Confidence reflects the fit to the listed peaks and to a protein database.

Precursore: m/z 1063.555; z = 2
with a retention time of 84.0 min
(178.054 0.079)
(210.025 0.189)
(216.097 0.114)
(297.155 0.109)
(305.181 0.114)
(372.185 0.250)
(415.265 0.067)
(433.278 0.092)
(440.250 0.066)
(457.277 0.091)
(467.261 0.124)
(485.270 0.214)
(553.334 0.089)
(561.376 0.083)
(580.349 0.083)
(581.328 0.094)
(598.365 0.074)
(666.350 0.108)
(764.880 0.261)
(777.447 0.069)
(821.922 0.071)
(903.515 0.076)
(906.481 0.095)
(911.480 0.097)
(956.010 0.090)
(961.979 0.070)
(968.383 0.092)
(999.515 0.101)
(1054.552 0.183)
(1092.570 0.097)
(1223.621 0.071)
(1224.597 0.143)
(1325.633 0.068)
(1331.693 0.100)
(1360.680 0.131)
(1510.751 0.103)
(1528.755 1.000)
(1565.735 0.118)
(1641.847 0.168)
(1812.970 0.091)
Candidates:
1. NTVGLLPAHMWETDKKTGK	99%
Theoretical neutral mass: 2125.0990 Da | Bonds covered: 13 of 18 | Neutral mass: 2125.095 Da | Order taken from the database: N1-T2, V3-G4, P7-A8, T13-D14, G18-K19
Fragment annotation: 216.097 (b2), 297.155 (b3-H2O), 305.181 (y3), 372.185 (b4), 415.265 (y4-H2O), 433.278 (y4), 457.277 (a5), 467.261 (b5-H2O), 485.270 (b5), 561.376 (y5), 580.349 (b6-H2O), 581.328 (b6-NH3), 598.365 (b6), 764.880 (y13 2+), 777.447 (y7), 903.515 (b9), 906.481 (y8), 911.480 (b16 2+), 956.010 (y17 2+), 961.979 (b17 2+), 1054.552 (precursor-H2O 2+), 1092.570 (y9), 1223.621 (y10), 1360.680 (y11), 1510.751 (y13-H2O), 1528.755 (y13), 1565.735 (b14), 1641.847 (y14)

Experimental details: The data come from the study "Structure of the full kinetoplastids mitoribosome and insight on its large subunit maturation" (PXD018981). The study's record names Leishmania tarentolae and Trypanosoma cruzi cruzi. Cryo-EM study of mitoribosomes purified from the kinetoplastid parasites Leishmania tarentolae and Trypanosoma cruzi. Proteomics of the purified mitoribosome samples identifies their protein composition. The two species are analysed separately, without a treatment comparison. The proteins had been digested by trypsin. Acquisition instrument: Q Exactive.